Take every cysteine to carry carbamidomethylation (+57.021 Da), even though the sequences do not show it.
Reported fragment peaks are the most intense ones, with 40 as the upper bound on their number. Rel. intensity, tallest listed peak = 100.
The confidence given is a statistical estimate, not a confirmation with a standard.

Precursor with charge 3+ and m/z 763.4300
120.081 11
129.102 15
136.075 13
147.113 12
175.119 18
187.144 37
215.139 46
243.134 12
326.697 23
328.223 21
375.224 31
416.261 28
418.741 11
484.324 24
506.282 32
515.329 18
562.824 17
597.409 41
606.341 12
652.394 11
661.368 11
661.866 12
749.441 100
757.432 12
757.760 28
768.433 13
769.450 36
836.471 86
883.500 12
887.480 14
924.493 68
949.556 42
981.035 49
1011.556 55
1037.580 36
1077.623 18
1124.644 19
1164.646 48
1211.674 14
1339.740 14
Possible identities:
* RTLLLGDNQLSQLSPHVGALR, 99%
Modifications: none
Elemental formula: C99H170N32O30
Monoisotopic mass: 2287.2761 Da
Share of listed intensity explained: 80%
Taxon: Homo sapiens
Order not shown by the fragments: R1-L4, G6-D7, G18-L20
Peak annotations: 749.441 = y7; 836.471 = y8; 1011.556 = b9; 1164.646 = y11; 215.139 = int TL; 949.556 = y9; 597.409 = b5; 187.144 = int TL-CO; 769.450 = b7; 506.282 = b9++; 375.224 = y7++; 416.261 = y4; 757.760 = precursor-NH3+++; 484.324 = b4; 326.697 = y6++; 328.223 = int TLL; 1124.644 = b10; 515.329 = y5; 1077.623 = y10; 175.119 = y1; 562.824 = b10++; 1339.740 = b12; 1211.674 = b11; 887.480 = b16++; 883.500 = b8; 606.341 = b11++; 661.866 = b12-H2O++ iso1; 757.432 = precursor-H2O+++; 418.741 = y8++; 661.368 = b12-H2O++; 652.394 = y6

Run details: Taxonomy: Homo sapiens. Note that fragmentation was by HCD.